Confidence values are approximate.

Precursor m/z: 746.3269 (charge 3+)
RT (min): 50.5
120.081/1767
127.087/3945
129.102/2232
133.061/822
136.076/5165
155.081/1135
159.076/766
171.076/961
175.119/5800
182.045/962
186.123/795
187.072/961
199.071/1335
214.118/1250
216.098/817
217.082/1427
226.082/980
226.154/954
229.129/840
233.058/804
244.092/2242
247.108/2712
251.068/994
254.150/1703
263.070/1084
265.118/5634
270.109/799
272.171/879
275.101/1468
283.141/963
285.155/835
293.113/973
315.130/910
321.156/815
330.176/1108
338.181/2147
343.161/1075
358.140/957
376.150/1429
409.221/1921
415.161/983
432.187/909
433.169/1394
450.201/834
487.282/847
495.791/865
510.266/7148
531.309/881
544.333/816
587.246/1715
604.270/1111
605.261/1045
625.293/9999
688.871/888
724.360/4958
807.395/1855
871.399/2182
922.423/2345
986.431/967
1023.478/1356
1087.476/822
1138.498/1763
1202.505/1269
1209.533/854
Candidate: EYTGK[Carbamyl]VNEADTDM[Oxidation]VDTAYR
Estimated confidence: probable, 90%
Modifications: carbamylation on K5 and oxidation on M13
Mass error: -0.1 ppm
Matched intensity: 71%
Bonds covered: 12 of 18
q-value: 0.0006
Source protein: Alanine--tRNA ligase (PTSG_10699, F2UQ47)
Position in protein: 278-296
Protein's organism: Salpingoeca rosetta
Precursor neutral mass: 2235.959 Da
Residues whose order the peaks leave open: E1-Y2, G4-A9
Peak identities:
y1	175.119
y2	338.181
y3	409.221
y4	510.266
y5	625.293
y6	724.360
y7	871.399
y8	986.431
y9	1087.476
y10	1202.505
y16²⁺	922.423
b2	293.113
y2-NH3	321.156
y7-CH4SO	807.395
y9-CH4SO	1023.478
y10-CH4SO	1138.498
y11-CH4SO	1209.533
b2-H2O	275.101
b3-H2O	376.150
b4-H2O	433.169
b5-H2O	604.270
b5-NH3	605.261
a2	265.118
int TG	159.076
int VN-CO	186.123
int AD	187.072
int DT-H2O	199.071
int VN	214.118
int NE-CO	216.098
int DT	217.082
int NE-H2O	226.082
int GK[Carbamyl]	229.129
int NE	244.092
int DM[Oxidation]	263.070
int NEA	315.130
int TGK[Carbamyl]	330.176
int VNE	343.161
imm(Y)	136.076

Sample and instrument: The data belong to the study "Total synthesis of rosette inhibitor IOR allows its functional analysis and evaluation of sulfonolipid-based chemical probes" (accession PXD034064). Digestion was done with trypsin.